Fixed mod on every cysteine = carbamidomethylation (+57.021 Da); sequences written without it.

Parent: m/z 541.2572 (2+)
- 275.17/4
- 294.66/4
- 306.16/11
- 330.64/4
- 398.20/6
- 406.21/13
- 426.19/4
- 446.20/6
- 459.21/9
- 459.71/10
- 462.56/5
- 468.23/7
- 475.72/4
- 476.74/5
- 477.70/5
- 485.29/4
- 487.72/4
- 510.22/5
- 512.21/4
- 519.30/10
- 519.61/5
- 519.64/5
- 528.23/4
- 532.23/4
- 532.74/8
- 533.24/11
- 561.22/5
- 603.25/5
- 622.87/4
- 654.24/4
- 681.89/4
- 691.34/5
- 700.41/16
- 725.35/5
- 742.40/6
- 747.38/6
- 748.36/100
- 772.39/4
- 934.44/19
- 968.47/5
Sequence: FWGGDLMQK
ID confidence: 99%
Other candidates: none
Formula: C50H72N12O13S | Monoisotopic mass: 1080.5063 Da | Mass error: -5.9 ppm | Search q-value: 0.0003 | Precursor neutral mass: 1080.500 Da | Residues the ladder does not order: G4-D5, Q8-K9
Interpreted peaks:
mz,ion
275.17,y2
306.16,a2
406.21,y3
459.21,y8-NH3++
459.71,y8-NH3++ M+1
519.30,y4
532.74,prec-NH3++
691.34,y6
748.36,y7
934.44,y8

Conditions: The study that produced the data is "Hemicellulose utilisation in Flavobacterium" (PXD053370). Species of origin: Flavobacterium sp. F52. Sample details: material: whole cells; medium: minimal A medium with glucose. Digest: trypsin. Run on Orbitrap Fusion.